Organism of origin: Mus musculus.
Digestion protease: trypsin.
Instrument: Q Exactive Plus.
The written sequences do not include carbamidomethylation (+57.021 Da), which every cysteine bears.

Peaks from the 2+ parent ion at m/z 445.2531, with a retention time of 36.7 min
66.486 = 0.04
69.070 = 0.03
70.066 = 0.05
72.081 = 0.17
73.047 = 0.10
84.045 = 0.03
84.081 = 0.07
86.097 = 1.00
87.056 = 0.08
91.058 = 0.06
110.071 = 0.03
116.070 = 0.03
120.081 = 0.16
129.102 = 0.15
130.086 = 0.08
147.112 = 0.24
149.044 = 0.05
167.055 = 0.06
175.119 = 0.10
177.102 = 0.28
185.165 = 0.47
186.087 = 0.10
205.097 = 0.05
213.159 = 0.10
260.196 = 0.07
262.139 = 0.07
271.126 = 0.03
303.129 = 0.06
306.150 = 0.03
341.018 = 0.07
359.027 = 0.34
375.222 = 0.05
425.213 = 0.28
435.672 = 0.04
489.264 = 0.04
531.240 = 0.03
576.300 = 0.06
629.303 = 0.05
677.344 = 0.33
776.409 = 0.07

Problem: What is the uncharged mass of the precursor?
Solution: 888.492 Da, which is the difference m/z − 1.00728 multiplied by 2.

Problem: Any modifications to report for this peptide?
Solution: No, none.

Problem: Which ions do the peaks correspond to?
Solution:
  72.081 immonium V
  84.081 immonium K-NH3
  86.097 immonium L/I
  87.056 immonium N
  129.102 y1-H2O
  130.086 y1-NH3
  147.112 y1
  185.165 a2
  213.159 b2
  262.139 y2
  303.129 internal TSN
  375.222 y3
  489.264 y4
  576.300 y5
  677.344 y6
  776.409 y7

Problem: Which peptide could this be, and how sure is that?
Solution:
- IVTSNLDK (confidence 99%)

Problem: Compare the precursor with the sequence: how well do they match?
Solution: m/z calculated: 445.2531. Resulting error: 0.0 ppm.

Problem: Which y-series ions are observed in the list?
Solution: y1, y2, y3, y4, y5, y6 and y7.